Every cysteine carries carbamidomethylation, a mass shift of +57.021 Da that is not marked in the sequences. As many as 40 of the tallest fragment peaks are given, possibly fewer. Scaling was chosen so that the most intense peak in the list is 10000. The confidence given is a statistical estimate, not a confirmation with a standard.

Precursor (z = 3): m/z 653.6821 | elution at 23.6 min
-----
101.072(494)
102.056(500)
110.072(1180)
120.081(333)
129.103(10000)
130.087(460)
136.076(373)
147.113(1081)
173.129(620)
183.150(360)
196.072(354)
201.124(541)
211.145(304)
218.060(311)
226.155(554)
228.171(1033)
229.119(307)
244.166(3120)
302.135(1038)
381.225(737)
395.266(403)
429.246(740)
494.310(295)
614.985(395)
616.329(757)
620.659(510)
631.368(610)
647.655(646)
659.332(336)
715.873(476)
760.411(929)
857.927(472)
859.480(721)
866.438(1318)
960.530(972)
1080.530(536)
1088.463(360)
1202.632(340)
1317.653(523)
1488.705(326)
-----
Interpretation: VKSDVLDNQTVEHLHPK
Confidence: very strong, 99%
Chemical formula: C85H139N25O28
Monoisotopic mass: 1958.0221 Da
Intensity explained: 83%
Bond coverage: 13 of 16
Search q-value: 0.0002
Protein match: Gelsolin-like protein 1 isoform X1 (LOC116300252, A0A6P8IE70)
Position in protein: 236-252
Precursor neutral mass: 1958.024 Da
Residues whose order the peaks leave open: S3-V5, N8-Q9
Labelled peaks:
101.072: imm Q
102.056: imm E
110.072: imm H
129.103: y1-H2O
130.087: y1-NH3
147.113: y1
173.129: internal TV-CO
201.124: internal TV
211.145: b2-NH3
226.155: y2-H2O
228.171: b2
229.119: internal LD
244.166: y2
302.135: internal SDV
381.225: y3
494.310: y4
620.659: y16(3+)
631.368: y5
659.332: y11(2+)
715.873: y12(2+)
760.411: y6
857.927: y15-NH3(2+)
859.480: y7
866.438: y15(2+)
960.530: y8
1202.632: y10
1317.653: y11

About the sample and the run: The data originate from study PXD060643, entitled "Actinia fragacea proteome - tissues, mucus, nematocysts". The sample was obtained from Actinia fragacea. The sample: extract: SDT buffer protein extract, trypsin digest. The digesting enzyme was trypsin. Run on Q Exactive HF, fragmented with HCD.